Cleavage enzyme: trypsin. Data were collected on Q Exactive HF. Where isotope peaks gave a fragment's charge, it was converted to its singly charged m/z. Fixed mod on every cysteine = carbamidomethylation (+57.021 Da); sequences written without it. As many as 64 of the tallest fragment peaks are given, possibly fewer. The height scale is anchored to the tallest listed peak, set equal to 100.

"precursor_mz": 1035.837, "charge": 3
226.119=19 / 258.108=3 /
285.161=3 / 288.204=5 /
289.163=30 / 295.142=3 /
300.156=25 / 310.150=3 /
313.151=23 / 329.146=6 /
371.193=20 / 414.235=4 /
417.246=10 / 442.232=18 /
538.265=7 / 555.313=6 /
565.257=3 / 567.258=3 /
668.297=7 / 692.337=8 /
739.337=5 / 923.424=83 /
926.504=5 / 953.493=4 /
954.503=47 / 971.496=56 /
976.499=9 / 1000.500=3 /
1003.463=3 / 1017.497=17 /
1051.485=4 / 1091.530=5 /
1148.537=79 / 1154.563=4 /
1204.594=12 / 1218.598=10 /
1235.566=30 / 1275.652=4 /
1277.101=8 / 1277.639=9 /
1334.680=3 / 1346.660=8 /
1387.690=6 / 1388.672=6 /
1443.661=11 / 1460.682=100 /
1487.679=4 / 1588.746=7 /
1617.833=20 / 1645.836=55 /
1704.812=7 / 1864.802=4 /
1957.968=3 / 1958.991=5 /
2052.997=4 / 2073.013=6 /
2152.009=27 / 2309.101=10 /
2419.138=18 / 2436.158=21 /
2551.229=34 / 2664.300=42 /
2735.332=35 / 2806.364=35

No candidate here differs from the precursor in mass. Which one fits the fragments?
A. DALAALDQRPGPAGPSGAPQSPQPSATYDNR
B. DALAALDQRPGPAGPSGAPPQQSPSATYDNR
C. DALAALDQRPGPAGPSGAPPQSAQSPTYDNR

Choose A, DALAALDQRPGPAGPSGAPQSPQPSATYDNR.

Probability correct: 99%
Peak assignments:
- y13, 1460.682
- y8, 923.424
- y10, 1148.537
- b18, 1645.836
- b9, 954.503
- y26, 2664.300
- y27, 2735.332
- y28, 2806.364
- y25, 2551.229
- y2, 289.163
- y11, 1235.566
- y22, 2152.009
- b3, 300.156
- PQS internal, 313.151
- y24, 2436.158
- a18, 1617.833
- b4, 371.193
- PQ internal, 226.119
- b5, 442.232
- y24-NH3, 2419.138
- y13-NH3, 1443.661
- y24^2, 1218.598
- PQSPQ internal, 538.265
- y5, 668.297
- y15, 1588.746
- b6, 555.313
- y6, 739.337
- a9, 926.504
- a5, 414.235
- y23^2, 1154.563
- y9, 1051.485
- y4, 567.258
- b21, 1957.968
- PQS-H2O internal, 295.142